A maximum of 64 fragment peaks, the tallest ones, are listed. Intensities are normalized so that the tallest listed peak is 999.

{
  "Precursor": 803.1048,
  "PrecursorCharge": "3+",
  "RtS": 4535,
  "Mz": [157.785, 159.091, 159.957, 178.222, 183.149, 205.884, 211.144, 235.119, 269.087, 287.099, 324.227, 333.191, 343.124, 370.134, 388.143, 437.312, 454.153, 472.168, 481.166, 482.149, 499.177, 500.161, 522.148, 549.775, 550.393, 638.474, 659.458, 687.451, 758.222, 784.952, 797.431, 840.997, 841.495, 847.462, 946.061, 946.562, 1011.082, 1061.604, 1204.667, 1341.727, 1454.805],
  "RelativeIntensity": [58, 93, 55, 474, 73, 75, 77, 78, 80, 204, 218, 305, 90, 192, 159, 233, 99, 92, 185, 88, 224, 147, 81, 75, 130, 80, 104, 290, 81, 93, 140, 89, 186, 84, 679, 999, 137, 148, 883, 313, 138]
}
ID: DGNTEPILLLHPFLLSQSVWK - highly likely, 90%
Mods: none
Chemical formula: C113H175N27O31
Calculated monoisotopic mass: 2406.2947 Da
Explained intensity: 73%
Bonds covered: 9 of 20
Source protein: Hydrolase, alpha/beta fold family protein, putative (MSMEG_1655, A0QSZ4)
Location: 13-33
Organism: Mycolicibacterium smegmatis
Precursor neutral mass: 2406.293 Da
Annotation: W immonium (159.091) | int. PI-CO (183.149) | int. PI (211.144) | int. HP (235.119) | b3-H2O (269.087) | b3 (287.099) | int. PIL (324.227) | y2 (333.191) | b4-H2O (370.134) | b4 (388.143) | int. PILL (437.312) | b5-H2O (499.177) | b5-NH3 (500.161) | int. PILLL (550.393) | int. PILLLH (687.451) | prec-NH3+++ (797.431) | y14++ (840.997) | y7 (847.462) | y16++ (946.061) | y16++ isotope (946.562) | y10 (1204.667) | y11 (1341.727) | y12 (1454.805)

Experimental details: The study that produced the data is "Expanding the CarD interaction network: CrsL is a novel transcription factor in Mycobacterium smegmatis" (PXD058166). Species: Mycolicibacterium smegmatis. Sample conditions: material: cells; genotype: wild type (untagged); time: stationary phase (24 h); medium: Middlebrook 7H9 with 0.2% glycerol and 0.05% Tween 80; extract: anti-FLAG immunoprecipitation eluate. The proteins had been digested by trypsin. Fragmentation by HCD; spectra measured on Orbitrap Fusion Lumos.